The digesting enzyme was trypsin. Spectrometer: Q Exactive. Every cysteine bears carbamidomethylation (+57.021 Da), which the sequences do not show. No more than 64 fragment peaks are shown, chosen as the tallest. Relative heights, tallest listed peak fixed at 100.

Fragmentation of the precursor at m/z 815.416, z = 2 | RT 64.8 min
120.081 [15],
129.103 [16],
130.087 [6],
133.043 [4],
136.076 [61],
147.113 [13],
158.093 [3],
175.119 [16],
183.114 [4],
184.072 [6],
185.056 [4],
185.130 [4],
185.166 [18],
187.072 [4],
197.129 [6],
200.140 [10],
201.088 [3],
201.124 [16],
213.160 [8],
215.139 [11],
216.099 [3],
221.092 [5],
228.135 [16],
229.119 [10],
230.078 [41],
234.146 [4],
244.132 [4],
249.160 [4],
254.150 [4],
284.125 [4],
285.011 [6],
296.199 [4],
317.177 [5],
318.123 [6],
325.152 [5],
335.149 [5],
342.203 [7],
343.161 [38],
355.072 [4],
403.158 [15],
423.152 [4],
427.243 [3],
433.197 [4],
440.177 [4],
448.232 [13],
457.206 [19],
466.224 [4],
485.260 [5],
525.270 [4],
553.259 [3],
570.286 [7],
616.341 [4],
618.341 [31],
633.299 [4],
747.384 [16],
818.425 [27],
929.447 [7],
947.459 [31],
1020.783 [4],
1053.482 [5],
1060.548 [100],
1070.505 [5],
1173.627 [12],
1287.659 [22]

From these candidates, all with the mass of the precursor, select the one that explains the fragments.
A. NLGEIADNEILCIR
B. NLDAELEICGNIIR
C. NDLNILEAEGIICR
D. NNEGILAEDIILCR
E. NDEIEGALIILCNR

(C)

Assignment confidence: highly likely
Peak identities: 175.119 (y1), 335.149 (y2), 448.232 (y3), 618.341 (y5), 747.384 (y6), 818.425 (y7), 947.459 (y8), 1060.548 (y9), 1173.627 (y10), 1287.659 (y11), 230.078 (b2), 343.161 (b3), 457.206 (b4), 570.286 (b5), 158.093 (y1-NH3), 318.123 (y2-NH3), 929.447 (y8-H2O), 325.152 (b3-H2O), 440.177 (b4-NH3), 553.259 (b5-NH3), 187.072 (internal-EG), 200.140 (internal-LN-CO), 201.088 (internal-EA), 201.124 (internal-DL-CO), 228.135 (internal-LN), 229.119 (internal-DL), 133.043 (immonium C(cam))